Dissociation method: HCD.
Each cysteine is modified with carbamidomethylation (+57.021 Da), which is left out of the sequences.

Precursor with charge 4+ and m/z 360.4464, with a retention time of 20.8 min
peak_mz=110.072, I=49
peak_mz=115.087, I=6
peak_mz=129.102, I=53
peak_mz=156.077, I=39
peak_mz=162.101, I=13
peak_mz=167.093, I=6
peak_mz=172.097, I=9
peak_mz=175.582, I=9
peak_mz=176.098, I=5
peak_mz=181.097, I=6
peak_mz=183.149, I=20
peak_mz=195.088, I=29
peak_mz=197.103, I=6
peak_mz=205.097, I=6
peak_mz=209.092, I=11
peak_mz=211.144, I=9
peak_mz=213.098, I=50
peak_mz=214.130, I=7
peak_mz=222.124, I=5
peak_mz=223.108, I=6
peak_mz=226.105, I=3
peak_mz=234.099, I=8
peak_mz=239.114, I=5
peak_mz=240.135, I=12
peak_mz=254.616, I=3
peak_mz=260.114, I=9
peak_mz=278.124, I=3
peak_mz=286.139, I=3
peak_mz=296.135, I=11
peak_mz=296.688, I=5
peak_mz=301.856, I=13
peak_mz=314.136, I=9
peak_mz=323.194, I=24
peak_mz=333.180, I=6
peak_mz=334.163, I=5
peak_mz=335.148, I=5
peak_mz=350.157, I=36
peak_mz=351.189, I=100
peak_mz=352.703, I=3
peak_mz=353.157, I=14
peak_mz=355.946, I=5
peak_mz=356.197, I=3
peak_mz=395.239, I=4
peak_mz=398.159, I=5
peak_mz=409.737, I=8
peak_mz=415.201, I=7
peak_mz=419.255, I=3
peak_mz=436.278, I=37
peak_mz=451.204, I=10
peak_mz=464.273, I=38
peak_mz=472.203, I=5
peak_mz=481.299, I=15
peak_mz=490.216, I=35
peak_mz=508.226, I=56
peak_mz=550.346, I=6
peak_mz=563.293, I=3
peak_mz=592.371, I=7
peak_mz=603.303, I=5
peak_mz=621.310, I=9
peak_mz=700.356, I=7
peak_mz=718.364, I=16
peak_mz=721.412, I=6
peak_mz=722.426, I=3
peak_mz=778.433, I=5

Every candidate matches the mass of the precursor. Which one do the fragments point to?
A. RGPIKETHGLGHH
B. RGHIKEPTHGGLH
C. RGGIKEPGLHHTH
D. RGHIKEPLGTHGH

D, namely RGHIKEPLGTHGH.

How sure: confident
Peak assignments:
ion	m/z
b3	351.189
y5	508.226
y2	213.098
imm. H	110.072
y1	156.077
b4	464.273
a4	436.278
y3	350.157
y5-H2O	490.216
y2-H2O	195.088
a3	323.194
int(PL-CO)	183.149
y7	718.364
int(GTHG)	353.157
int(GTH)	296.135
y4	451.204
int(PL)	211.144
y3^2	175.582
y6	621.310
b7^2	409.737
b2	214.130
y8-H2O^2	415.201
y7-H2O	700.356
b5	592.371
b3-H2O^2	167.093
b6	721.412
b2-NH3	197.103
b3-H2O	333.180
b5^2	296.688
b3-NH3	334.163
y6-H2O	603.303
precursor-H2O^4	355.946
b3^2	176.098
int(TH)	239.114
y5^2	254.616
int(GTH-H2O)	278.124
int(PLGTHG)	563.293
precursor-H2O^4 13C	356.197
y4^2	226.105